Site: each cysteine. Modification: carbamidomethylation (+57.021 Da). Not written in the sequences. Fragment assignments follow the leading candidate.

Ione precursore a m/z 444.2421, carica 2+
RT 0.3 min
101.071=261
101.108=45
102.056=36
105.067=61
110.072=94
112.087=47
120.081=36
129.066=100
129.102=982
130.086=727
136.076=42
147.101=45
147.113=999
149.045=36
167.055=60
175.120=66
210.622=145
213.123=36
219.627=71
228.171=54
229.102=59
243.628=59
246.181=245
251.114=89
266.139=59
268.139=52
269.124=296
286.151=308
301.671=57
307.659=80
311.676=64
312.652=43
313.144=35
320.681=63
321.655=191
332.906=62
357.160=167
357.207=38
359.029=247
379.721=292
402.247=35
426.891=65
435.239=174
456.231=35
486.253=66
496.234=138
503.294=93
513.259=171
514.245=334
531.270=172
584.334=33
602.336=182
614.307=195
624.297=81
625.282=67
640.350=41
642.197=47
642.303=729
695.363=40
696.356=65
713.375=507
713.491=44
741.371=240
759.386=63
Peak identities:
147.113 y1 +K
246.181 y2 +V
602.336 y5 +PMQ
301.671 y5++
379.721 y6++ +R
286.151 b2 +ER
514.245 b4 +PM
642.303 b5 +Q
321.655 b5++
741.371 b6 +V
129.102 y1-H2O
130.086 y1-NH3
228.171 y2-H2O
268.139 b2-H2O
269.124 b2-NH3
496.234 b4-H2O
624.297 b5-H2O
625.282 b5-NH3
312.652 b5-H2O++
313.144 b5-NH3++
102.056 a1
486.253 a4
614.307 a5
713.375 a6
435.239 precursor-H2O++
229.102 internal PM
357.160 internal PMQ
456.231 internal PMQV
513.259 internal RPMQ
101.071 immonium Q
101.108 immonium K
112.087 immonium R-NH3
Hits:
#1 ERPMQVK, 95%
Modified residues: none | Chemical formula: C37H66N12O11S | Monoisotopic mass: 886.4695 Da | Precursor mass error: +0.2 ppm | Intensity explained: 78% | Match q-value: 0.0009 | Protein's organism: Salmo salar | Observed mass: 886.470 Da

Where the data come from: The biological source of the sample is Salmo salar. Sample conditions: material: blood serum. Peptides were generated by digestion with trypsin. Fragmentation: HCD; instrument: Q Exactive.